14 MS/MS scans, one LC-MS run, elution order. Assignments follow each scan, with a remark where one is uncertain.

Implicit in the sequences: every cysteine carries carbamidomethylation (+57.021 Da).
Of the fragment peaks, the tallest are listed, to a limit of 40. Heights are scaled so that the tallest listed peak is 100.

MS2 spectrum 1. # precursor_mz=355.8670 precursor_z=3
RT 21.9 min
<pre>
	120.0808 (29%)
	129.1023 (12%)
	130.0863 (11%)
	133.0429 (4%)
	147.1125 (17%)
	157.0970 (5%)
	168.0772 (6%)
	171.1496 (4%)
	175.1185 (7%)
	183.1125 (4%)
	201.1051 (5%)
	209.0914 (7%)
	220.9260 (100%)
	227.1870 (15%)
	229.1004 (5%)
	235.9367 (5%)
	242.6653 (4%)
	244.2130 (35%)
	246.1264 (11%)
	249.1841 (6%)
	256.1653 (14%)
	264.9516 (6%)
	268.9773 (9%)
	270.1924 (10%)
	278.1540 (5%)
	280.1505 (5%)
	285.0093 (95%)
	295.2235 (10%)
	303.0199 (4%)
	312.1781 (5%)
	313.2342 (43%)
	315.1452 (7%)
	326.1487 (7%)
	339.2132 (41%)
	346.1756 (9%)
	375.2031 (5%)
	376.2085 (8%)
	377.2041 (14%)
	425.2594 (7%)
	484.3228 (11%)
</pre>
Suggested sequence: CIGPIQHLK
Confidence: tentative, 60%
Fragment assignments:
147.11  y1 +K
129.10  y1-H2O
130.09  y1-NH3
133.04  a1
246.13  a2

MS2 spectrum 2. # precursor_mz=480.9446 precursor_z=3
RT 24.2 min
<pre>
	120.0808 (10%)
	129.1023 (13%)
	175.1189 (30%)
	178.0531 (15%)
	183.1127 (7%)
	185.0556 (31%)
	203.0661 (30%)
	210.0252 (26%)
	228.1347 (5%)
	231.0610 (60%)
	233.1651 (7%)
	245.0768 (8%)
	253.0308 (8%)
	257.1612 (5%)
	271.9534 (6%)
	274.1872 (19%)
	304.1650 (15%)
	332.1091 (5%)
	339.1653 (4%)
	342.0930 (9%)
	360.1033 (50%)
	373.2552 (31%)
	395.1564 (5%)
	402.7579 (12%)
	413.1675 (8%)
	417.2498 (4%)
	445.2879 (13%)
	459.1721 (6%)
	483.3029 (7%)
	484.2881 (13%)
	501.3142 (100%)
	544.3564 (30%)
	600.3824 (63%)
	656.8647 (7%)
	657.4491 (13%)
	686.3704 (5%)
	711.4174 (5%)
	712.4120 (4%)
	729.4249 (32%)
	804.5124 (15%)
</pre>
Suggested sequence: KPTVVLHGYEAVK
Confidence: tentative, 60%
Fragment assignments:
656.86  y12 2+
129.10  y1-H2O
Likely co-fragmented peptide: DDEVQVVR [z=2] - y1 175.12, b2 231.06, y2 274.19, b3 360.10, y3 373.26, b4 459.17, y4 501.31, y5 600.38, y6 729.42

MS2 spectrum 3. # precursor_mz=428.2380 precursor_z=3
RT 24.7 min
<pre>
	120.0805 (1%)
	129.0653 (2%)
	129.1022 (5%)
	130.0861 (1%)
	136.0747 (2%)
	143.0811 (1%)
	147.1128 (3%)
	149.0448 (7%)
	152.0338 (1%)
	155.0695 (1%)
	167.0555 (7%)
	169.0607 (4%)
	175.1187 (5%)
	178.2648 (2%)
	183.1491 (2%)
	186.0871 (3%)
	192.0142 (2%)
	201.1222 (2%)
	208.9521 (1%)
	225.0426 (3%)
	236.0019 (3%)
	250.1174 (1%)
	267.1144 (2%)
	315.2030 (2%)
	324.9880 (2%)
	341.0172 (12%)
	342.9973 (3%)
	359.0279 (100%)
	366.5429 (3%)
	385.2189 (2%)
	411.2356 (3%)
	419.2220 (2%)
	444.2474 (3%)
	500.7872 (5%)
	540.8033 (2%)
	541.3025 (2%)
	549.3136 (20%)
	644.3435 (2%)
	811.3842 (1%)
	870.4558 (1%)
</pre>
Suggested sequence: GQPLSRPFPQR
Confidence: firm, 99%
Chemical formula: C57H91N19O15; Monoisotopic mass: 1281.6942 Da; Cleavages seen: 4 of 10; Protein match: Asialoglycoprotein receptor 2 (Asgr2, P24721); Species: Mus musculus; Order taken from the database: G1-Q2, S5-Q10
Fragment assignments:
175.12  y1 +R
444.25  y7 2+
500.79  y8 2+ +L
549.31  y9 2+ +P
366.54  y9 3+
186.09  b2 +GQ
870.46  y7-NH3
540.80  y9-NH3 2+
169.06  b2-NH3
120.08  imm(F)
541.30  y9-NH3 2+ M+1

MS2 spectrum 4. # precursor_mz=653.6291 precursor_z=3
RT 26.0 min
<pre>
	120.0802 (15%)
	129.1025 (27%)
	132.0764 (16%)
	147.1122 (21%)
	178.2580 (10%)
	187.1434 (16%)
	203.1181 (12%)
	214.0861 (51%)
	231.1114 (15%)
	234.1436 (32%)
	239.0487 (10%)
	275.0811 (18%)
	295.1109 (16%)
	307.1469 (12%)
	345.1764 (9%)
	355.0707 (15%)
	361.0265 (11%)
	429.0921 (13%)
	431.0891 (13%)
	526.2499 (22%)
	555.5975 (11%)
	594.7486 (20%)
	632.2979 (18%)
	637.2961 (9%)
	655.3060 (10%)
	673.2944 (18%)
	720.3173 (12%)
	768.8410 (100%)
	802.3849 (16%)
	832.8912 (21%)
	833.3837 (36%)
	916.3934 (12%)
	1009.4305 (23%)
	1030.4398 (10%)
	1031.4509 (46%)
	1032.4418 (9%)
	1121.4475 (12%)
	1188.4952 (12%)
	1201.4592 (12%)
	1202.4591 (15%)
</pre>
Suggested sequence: FM[Oxidation]KPGGENSRDYPDMAK
Confidence: good, 90%
Chemical formula: C83H127N23O28S2; Monoisotopic mass: 1957.8662 Da; Cleavages seen: 4 of 16; Protein match: Sterol carrier protein 2 (Scp2, P32020); Species: Mus musculus; Order taken from the database: F1-M2, G5-A16
Fragment assignments:
147.11  y1 +K
720.32  y13 2+
768.84  y14 2+ +P
832.89  y15 2+ +K
555.60  y15 3+
295.11  b2 +FM[Oxidation]
129.10  y1-H2O
231.11  b2-CH4SO
632.30  parent-CH4SO 3+
120.08  imm(F)

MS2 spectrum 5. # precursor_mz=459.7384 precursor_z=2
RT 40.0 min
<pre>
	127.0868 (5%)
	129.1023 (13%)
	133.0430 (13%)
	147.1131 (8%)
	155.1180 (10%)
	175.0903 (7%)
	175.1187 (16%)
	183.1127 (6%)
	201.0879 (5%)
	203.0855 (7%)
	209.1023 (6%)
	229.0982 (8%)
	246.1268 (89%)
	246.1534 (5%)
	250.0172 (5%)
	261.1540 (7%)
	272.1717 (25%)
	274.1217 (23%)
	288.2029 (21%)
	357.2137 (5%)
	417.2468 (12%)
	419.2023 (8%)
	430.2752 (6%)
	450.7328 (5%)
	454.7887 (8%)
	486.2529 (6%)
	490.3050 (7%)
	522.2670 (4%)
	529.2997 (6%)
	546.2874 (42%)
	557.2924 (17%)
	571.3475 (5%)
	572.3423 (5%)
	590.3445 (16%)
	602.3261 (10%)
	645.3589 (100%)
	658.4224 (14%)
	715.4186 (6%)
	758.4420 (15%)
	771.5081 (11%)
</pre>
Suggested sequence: CLVEELR
Confidence: firm, 99%
Chemical formula: C38H67N11O13S; Monoisotopic mass: 917.4641 Da; Cleavages seen: 6 of 6; Order taken from the database: none
Fragment assignments:
175.12  y1 +R
288.20  y2 +L
417.25  y3 +E
546.29  y4 +E
645.36  y5 +V
758.44  y6 +L
274.12  b2 +CL
133.04  a1
246.13  a2
450.73  parent-H2O 2+
Likely co-fragmented peptide: KLDEAVAEAHLGKLNVK [z=4] - y1 147.11, b3 357.21, b4 486.25, b5 557.29, y6 658.42, y7 771.51

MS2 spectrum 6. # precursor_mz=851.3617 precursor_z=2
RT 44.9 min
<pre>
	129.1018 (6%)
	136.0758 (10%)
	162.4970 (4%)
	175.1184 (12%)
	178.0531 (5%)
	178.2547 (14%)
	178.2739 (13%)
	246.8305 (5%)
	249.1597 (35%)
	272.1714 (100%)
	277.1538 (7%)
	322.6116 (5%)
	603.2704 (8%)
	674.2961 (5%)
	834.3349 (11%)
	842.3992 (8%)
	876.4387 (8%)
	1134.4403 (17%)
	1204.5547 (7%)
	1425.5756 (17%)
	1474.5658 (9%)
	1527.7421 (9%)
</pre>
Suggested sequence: YISGFGNECASEDPR
Confidence: good, 90%
Chemical formula: C71H104N20O27S; Monoisotopic mass: 1700.7100 Da; Cleavages seen: 6 of 14; Protein match: Homogentisate 1,2-dioxygenase (Hgd, O09173); Species: Mus musculus; Order taken from the database: Y1-I2, S3-F5, G6-E8, C9-A10, S11-D13
Fragment assignments:
175.12  y1 +R
272.17  y2 +P
603.27  y5 +SED
834.33  y7 +CA
1134.44  y10 +GNE
1425.58  y13 +SGF
277.15  b2 +YI
249.16  a2
136.08  imm(Y)

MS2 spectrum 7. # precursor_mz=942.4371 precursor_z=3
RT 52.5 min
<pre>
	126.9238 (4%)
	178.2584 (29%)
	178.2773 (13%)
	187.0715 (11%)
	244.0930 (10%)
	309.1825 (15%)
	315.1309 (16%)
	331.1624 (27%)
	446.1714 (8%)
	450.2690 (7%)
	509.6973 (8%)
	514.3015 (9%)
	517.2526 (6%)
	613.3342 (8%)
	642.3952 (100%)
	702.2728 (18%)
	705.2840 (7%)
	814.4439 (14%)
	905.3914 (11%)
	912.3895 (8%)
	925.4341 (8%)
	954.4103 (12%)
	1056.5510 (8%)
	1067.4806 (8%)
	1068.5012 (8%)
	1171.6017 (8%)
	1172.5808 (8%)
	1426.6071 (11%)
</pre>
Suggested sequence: DAQMVHSNALNEDTQDELGDPRLEK
Confidence: good, 90%
Chemical formula: C115H185N35O46S; Monoisotopic mass: 2824.2934 Da; Cleavages seen: 7 of 24; Protein match: Alpha-2-macroglobulin receptor-associated protein (Lrpap1, P55302); Species: Mus musculus; Order taken from the database: D1-A2, V5-A9, L10-Q15, D16-L18, G19-D20, P21-K25
Fragment assignments:
642.40  y5
814.44  y7 +GD
1171.60  y10 +DEL
187.07  b2 +DA
315.13  b3 +Q
446.17  b4 +M
954.41  b9
244.09  internal NE

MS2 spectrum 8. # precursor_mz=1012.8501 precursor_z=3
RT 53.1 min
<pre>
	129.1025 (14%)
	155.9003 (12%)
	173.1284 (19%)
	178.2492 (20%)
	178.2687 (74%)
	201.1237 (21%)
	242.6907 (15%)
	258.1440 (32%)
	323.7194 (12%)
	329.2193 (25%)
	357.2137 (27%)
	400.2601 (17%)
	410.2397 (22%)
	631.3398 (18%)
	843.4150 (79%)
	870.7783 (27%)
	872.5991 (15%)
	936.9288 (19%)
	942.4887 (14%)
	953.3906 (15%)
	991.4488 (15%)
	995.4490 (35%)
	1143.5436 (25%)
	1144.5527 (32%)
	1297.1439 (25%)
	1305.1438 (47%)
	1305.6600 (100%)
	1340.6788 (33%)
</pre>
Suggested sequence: SLGVAPLLGNNKPDASKDSTEVPDGSVSGPK
Confidence: good, 90%
Chemical formula: C129H214N36O48; Monoisotopic mass: 3035.5411 Da; Cleavages seen: 9 of 30; Protein match: Transport and Golgi organization protein 1 homolog (Mia3, Q8BI84); Species: Mus musculus; Order taken from the database: S1-L2, P6-L8, G9-K12, P13-E21, P23-D24, G25-K31
Fragment assignments:
631.34  y7
843.42  y9 +PD
942.49  y10 +V
936.93  y19 2+
1143.54  y23 2+
1305.14  y26 2+ +PLL
1340.68  y27 2+ +A
201.12  b2 +SL
258.14  b3 +G
357.21  b4 +V
129.10  y1-H2O
410.24  b5-H2O
173.13  a2
329.22  a4

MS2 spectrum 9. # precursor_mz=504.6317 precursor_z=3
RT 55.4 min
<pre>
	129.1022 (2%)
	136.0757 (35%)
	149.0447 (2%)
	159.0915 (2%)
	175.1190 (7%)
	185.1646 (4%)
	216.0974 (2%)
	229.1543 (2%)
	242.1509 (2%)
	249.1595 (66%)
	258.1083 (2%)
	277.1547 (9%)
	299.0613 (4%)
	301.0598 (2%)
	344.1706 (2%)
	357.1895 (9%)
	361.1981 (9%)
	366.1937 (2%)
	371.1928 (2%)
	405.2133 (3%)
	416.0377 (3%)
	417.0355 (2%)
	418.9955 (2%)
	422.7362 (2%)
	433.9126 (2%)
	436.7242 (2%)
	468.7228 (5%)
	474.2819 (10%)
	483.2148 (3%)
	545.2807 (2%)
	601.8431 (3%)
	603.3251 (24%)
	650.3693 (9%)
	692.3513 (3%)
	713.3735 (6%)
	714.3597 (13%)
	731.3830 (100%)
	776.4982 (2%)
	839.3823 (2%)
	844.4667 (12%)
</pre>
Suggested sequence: VLPPVIFKDENLK
Confidence: tentative, 60%
Fragment assignments:
601.84  y10 2+
650.37  y11 2+ +P
433.91  y11 3+
129.10  y1-H2O
185.16  a2
Likely co-fragmented peptide: YIQELWR [z=2] - y1 175.12, b2 277.15, y2 361.20, b3 405.21, y3 474.28, y4 603.33, y5 731.38, y6 844.47

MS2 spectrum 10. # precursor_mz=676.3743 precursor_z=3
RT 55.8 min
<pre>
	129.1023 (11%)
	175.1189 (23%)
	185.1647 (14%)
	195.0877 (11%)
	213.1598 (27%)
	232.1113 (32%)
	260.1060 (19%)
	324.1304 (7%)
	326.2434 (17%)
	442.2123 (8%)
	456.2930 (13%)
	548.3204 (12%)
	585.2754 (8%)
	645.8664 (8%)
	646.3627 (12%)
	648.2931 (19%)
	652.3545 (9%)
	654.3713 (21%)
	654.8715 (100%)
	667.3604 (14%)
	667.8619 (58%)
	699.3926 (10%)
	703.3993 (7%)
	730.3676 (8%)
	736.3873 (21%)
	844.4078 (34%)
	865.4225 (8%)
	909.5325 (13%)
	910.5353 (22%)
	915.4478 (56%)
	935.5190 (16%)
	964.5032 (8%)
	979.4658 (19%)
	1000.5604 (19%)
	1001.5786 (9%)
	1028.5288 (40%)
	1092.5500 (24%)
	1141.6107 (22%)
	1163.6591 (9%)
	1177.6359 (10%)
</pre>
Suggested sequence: GHEVTVLKYPSIIIDQSK
Confidence: good, 90%
Chemical formula: C92H151N23O28; Monoisotopic mass: 2026.1099 Da; Cleavages seen: 5 of 17; Protein match: UDP-glucuronosyltransferase 2A3 (Ugt2a3, Q8BWQ1); Species: Mus musculus; Order taken from the database: G1-H2, V4-L7, K8-Y9, P10-I12, I13-K18
Fragment assignments:
703.40  y6
1000.56  y9 +PSI
646.36  y11 2+ +KY
195.09  b2 +GH
324.13  b3 +E
736.39  b7
129.10  y1-H2O
Likely co-fragmented peptide: CVLNEGMPIYR [z=2] - y1 175.12, b2 260.11, y4 548.32, y7 865.42, y8 979.47, y9 1092.55

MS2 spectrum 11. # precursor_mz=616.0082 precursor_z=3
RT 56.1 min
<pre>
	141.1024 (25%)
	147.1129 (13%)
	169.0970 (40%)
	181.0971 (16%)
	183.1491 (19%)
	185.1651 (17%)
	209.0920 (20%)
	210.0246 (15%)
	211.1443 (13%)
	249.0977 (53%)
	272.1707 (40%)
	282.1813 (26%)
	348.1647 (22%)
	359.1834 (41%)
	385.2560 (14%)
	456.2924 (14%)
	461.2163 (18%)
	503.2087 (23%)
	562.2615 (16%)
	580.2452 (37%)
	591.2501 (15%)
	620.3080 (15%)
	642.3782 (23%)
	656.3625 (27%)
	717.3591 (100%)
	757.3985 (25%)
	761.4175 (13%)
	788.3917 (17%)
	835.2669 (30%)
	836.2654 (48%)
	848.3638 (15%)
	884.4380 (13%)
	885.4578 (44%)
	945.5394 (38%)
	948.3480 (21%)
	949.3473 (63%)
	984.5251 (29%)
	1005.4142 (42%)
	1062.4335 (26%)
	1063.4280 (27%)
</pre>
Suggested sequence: LVQKYEIALAPGMGEVK
Confidence: good, 90%
Chemical formula: C84H140N20O24S; Monoisotopic mass: 1845.0070 Da; Cleavages seen: 6 of 16; Protein match: Sterol 26-hydroxylase, mitochondrial (Cyp27a1, Q9DBG1); Species: Mus musculus; Order taken from the database: L1-E6, I7-A8, G12-V16
Fragment assignments:
147.11  y1 +K
620.31  y6
717.36  y7 +P
359.18  y7 2+
788.39  y8 +A
761.42  b6
945.54  b8 +IA
185.17  a2
282.18  internal LAP

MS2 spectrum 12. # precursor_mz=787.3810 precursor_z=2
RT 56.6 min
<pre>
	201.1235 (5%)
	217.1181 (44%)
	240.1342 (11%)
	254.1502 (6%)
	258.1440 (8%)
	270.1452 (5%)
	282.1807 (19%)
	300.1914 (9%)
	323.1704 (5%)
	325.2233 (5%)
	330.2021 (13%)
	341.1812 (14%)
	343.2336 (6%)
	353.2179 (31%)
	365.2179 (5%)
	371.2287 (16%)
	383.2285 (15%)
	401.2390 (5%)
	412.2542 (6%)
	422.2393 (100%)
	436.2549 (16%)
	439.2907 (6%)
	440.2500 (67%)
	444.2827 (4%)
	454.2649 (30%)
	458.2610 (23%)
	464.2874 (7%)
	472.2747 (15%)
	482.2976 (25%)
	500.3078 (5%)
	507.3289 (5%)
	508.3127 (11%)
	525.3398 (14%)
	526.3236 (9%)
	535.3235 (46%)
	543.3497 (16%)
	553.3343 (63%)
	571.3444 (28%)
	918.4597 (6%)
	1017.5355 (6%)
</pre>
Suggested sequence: GDPTWVQSTIANER
Confidence: tentative, 60%
Fragment assignments:
918.46  y8
1017.54  y9 +V

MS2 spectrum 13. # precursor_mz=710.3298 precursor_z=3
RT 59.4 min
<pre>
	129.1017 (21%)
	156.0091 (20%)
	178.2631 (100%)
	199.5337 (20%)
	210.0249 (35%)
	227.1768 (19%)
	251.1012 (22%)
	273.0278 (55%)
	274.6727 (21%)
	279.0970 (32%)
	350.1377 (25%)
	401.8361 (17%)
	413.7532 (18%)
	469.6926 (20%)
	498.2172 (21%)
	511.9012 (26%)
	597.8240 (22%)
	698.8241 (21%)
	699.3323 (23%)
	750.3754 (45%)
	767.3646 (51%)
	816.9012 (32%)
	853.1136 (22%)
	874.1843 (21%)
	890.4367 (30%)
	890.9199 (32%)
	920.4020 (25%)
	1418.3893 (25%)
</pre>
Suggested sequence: DYAFVHFSNREDAVEAMK
Confidence: good, 90%
Chemical formula: C94H137N25O30S; Monoisotopic mass: 2127.9684 Da; Cleavages seen: 4 of 17; Protein match: APOBEC1 complementation factor (A1cf, Q5YD48); Species: Mus musculus; Order taken from the database: D1-Y2, H6-K18
Fragment assignments:
767.36  y13 2+
816.90  y14 2+ +V
890.44  y15 2+ +F
279.10  b2 +DY
350.14  b3 +A
129.10  y1-H2O
251.10  a2

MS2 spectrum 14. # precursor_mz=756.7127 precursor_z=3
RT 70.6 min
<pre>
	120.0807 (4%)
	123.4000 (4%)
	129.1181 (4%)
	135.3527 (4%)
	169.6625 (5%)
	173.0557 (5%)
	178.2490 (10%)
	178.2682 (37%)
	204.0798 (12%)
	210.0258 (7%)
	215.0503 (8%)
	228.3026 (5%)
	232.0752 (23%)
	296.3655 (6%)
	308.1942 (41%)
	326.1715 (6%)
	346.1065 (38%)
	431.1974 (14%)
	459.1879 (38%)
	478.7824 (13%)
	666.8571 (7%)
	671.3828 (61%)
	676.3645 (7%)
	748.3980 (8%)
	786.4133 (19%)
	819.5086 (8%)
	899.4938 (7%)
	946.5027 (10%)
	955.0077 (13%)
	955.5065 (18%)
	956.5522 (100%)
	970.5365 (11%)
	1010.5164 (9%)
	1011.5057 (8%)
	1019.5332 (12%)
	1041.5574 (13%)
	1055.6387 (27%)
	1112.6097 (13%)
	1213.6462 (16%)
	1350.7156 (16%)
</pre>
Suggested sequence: ACQGMSAVIHTAAAIDPLGAASR
Confidence: good, 90%
Chemical formula: C94H158N30O31S2; Monoisotopic mass: 2267.1151 Da; Cleavages seen: 10 of 22; Order taken from the database: A1-C2, G4-I9, P17-R23
Fragment assignments:
671.38  y7
786.41  y8 +D
899.49  y9 +I
970.54  y10 +A
1041.56  y11 +A
1112.61  y12 +A
1213.65  y13 +T
1350.72  y14 +H
955.01  y20 2+
232.08  b2 +AC
666.86  y14-H2O 2+
946.50  y20-NH3 2+
1010.52  y21-NH3 2+
204.08  a2
326.17  internal IDP
955.51  y20 2+ M+1

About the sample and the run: The biological material was derived from Mus musculus. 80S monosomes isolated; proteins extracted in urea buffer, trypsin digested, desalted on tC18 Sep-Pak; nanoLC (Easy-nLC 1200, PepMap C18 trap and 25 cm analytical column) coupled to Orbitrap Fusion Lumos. The sample: material: liver; time: adult; extract: 80S ribosome (monosome) proteins. The digest was prepared with trypsin. Note that the data were acquired on Orbitrap Fusion Lumos with HCD fragmentation.